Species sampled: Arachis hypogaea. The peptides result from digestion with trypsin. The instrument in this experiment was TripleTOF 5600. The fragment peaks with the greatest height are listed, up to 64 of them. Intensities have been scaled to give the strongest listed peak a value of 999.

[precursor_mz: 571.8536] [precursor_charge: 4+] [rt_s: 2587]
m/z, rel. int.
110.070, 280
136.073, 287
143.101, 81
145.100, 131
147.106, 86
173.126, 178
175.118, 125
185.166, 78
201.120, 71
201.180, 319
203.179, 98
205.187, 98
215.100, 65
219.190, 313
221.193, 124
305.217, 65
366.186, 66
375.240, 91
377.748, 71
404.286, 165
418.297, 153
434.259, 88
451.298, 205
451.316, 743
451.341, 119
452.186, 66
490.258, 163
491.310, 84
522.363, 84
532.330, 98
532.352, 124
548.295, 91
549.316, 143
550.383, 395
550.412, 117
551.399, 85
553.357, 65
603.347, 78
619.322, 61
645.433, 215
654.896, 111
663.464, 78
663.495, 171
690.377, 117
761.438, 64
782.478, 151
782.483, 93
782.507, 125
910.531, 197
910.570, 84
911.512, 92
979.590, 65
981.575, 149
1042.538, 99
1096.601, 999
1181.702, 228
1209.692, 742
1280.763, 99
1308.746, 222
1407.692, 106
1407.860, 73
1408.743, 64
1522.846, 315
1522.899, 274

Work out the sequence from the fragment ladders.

Given a precursor m/z of 571.8536 and a charge of 4+, the neutral mass equals 2283.385 Da.

y series | from C-terminus | start H2O + H+ (19.018):
y1 451.316: +432.298 = K(+304.21)
y2 550.383: +99.067 = V
y3 663.464: +113.081 = L/I
The gap from the last y ion to the whole peptide (MH+) is 1620.93, which corresponds to a gap (residues unknown)

The b ladder begins at 1.007 (a proton) and is read from the N-terminus:
b1 418.297: +417.290 = L/I with the terminal +304.21
b2 532.330: +114.033 = N
b3 645.433: +113.103 = L/I
b4 782.483: +137.050 = H
b5 910.531: +128.048 = Q
b6 981.575: +71.044 = A
b7 1096.601: +115.026 = D
b8 1209.692: +113.091 = L/I
b9 1308.746: +99.054 = V
b11 1522.846: +214.100 = a gap that fits D + V (order open)

Given the precursor mass, the b ion at 1522.846 and the y ion at 663.464 break bonds that are 99.09 apart: V

What the steps support is [iTRAQ8plex]-LNLHQADLV<214.100>VLVK[iTRAQ8plex]; they leave the rest open. L is written for L/I.

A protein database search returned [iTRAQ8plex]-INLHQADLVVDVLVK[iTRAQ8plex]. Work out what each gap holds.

The gap of 214.100 is VD, calculated 214.095.
The whole peptide comes to 2283.378 Da, against 2283.385 measured.

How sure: 0.99
Matched peaks: y1 = 451.316, y2 = 550.383, y3 = 663.464, b1 = 418.297, b2 = 532.330, b3 = 645.433, b4 = 782.483, b5 = 910.531, b6 = 981.575, b7 = 1096.601, b8 = 1209.692, b9 = 1308.746, b11 = 1522.846, a9 = 1280.763, internal VD = 215.100, internal HQAD = 452.186, imm(H) = 110.070